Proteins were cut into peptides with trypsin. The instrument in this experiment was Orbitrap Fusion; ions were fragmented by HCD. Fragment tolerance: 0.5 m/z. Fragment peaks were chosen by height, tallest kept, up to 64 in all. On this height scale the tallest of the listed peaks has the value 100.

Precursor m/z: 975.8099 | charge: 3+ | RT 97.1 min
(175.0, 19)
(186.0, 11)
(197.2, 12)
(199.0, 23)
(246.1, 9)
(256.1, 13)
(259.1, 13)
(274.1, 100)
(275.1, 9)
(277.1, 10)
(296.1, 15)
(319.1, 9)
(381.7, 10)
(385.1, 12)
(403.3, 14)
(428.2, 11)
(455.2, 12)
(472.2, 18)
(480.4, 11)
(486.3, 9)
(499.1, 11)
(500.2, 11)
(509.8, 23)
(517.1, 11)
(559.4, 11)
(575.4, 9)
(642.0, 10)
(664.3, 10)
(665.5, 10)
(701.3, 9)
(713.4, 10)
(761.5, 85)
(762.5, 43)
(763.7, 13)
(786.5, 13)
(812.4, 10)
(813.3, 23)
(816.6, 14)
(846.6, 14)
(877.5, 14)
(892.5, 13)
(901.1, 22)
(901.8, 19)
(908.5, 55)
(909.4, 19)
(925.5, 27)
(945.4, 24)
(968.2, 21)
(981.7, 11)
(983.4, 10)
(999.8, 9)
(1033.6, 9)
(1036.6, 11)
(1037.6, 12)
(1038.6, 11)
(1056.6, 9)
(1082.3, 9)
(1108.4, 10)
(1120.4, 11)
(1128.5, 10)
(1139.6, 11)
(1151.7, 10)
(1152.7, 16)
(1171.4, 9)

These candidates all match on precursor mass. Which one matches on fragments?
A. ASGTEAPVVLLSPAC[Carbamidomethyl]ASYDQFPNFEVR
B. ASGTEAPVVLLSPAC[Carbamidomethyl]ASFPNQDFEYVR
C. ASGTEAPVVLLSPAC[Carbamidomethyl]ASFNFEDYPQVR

Choose A, ASGTEAPVVLLSPAC[Carbamidomethyl]ASYDQFPNFEVR. Looking at matched b and y ions, we get 18 for A, 10 for B and 11 for C.

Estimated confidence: confident
Peak labels: 175.0 -> y1+; 274.1 -> y2+; 403.3 -> y3+; 428.2 -> b5-H2O+; 517.1 -> b6+; 664.3 -> y5+; 713.4 -> b8+; 761.5 -> y6+; 762.5 -> y6+ isotope; 812.4 -> b9+; 901.1 -> y15++; 908.5 -> y7+; 909.4 -> y7+ isotope; 925.5 -> b10+; 945.4 -> b19++; 1036.6 -> y8+; 1151.7 -> y9+